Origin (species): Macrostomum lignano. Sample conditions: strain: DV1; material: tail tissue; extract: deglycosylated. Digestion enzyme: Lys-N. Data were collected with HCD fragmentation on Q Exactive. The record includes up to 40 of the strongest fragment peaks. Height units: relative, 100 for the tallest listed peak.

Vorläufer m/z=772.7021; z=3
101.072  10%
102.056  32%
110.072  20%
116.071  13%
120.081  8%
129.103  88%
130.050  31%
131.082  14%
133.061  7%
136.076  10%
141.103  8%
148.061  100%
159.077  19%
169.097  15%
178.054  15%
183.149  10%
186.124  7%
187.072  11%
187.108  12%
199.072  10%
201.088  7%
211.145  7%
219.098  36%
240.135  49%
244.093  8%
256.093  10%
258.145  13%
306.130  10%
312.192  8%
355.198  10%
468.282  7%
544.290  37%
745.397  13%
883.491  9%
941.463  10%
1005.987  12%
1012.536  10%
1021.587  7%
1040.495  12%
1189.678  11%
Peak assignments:
148.061  y1 +E
219.098  y2 +A
306.130  y3 +S
258.145  b2 +KE
355.198  b3 +P
468.282  b4 +L
883.491  b8
1012.536  b9 +E
941.463  b19++
1005.987  b20++ +E
130.050  y1-H2O
201.088  y2-H2O
240.135  b2-H2O
169.097  b3-H2O++
1040.495  b21-H2O++
131.082  int(SA-CO)
159.077  int(SA)
183.149  int(PL-CO)
187.072  int(EG)
187.108  int(SV)
211.145  int(PL)
244.093  int(EGG)
312.192  int(PLT)
101.072  Imm-Q
102.056  Imm-E
Matches:
1. KEPLTSVQEKPTEEGGGGGESAE, strong, 90%
PTMs: none
Calculated monoisotopic mass: 2315.0765 Da
Precursor error: +3.4 ppm
Cleavages seen: 9 of 22
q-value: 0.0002
Source protein: Uncharacterized protein (BOX15_Mlig010909g1, A0A267G6H8)
Residues: 82-104
Protein's organism: Macrostomum lignano
Observed mass: 2315.084 Da
Order not fixed by the main ion series: K1-E2, T5-Q8, K10-G19